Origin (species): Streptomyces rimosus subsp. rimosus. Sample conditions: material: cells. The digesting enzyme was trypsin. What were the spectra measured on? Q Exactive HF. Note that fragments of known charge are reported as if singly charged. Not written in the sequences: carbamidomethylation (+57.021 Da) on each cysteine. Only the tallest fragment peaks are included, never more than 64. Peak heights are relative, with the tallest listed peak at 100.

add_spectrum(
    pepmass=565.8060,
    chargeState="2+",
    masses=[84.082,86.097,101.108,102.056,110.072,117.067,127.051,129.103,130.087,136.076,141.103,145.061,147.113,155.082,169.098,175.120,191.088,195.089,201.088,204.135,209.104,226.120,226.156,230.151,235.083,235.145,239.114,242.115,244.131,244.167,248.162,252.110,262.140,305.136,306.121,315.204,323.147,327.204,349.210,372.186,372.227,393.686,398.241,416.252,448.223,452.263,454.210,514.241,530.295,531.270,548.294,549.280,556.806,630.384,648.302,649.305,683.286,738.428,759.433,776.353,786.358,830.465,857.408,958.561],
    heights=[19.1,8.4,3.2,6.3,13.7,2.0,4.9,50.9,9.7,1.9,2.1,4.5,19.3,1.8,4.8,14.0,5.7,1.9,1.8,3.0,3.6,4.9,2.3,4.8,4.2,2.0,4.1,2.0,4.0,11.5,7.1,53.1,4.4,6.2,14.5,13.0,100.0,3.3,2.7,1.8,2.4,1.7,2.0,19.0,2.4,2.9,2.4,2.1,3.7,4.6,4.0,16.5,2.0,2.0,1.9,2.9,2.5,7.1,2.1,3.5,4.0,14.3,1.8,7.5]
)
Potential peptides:
1. GN(deam)KAETLPATK [firm, 98%]
Monoisotopic mass: 1129.5979 Da
Matched intensity: 34%
Cleavages seen: 7 of 10
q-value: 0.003
Source protein: Phosphate-binding protein (pstS1, A0ABY3Z5U7)
Neutral mass: 1129.597 Da
Stretches of unproven order: G1-N2, T6-L7, P8-A9
Fragment matches:
147.113 → y1
248.162 → y2
416.252 → y4
630.384 → y6
759.433 → y7
830.465 → y8
958.561 → y9
372.186 → b4
129.103 → y1-H2O
130.087 → y1-NH3
230.151 → y2-H2O
398.241 → y4-H2O
242.115 → b5-H2O++
145.061 → a2
556.806 → prec-H2O++
84.082 → Imm-K-NH3
86.097 → Imm-L/I
101.108 → Imm-K
102.056 → Imm-E